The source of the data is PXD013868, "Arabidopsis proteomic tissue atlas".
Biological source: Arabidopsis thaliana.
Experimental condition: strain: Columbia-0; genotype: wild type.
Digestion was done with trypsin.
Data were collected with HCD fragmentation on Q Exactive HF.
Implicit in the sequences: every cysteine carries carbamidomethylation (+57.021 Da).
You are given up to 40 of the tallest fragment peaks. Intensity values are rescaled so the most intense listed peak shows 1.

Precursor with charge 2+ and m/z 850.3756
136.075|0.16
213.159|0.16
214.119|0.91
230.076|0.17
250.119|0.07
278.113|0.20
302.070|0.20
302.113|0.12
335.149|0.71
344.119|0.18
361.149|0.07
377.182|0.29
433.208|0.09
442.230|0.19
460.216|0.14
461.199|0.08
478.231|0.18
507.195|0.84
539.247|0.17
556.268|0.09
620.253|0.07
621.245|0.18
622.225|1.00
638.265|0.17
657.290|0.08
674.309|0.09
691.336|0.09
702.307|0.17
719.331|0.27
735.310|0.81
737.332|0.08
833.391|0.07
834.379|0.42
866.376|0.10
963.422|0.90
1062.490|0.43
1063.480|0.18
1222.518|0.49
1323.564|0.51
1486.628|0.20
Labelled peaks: 622.225 -> y5 | 214.119 -> b2 | 963.422 -> y8 | 507.195 -> y4 | 735.310 -> y6 | 335.149 -> y2 | 1323.564 -> y11 | 1222.518 -> y10 | 1062.490 -> y9 | 834.379 -> y7 | 377.182 -> b3 | 1486.628 -> y12 | 278.113 -> internal NY | 478.231 -> b4 | 638.265 -> b5 | 136.075 -> Y immonium | 213.159 -> internal VI | 460.216 -> b4-H2O | 866.376 -> b7 | 461.199 -> b4-NH3 | 737.332 -> b6 | 250.119 -> internal NY-CO | 620.253 -> b5-H2O
Peptide: VNYTCVEVIN[+0.9840]GDCR [0.99]
Modifications: deamidation on N10 | Calculated monoisotopic mass: 1698.7342 Da | Precursor mass error: +1.5 ppm | Intensity explained: 79% | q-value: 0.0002 | Measured neutral mass: 1698.737 Da | Stretches of unproven order: V1-N2, G11-D12, C13-R14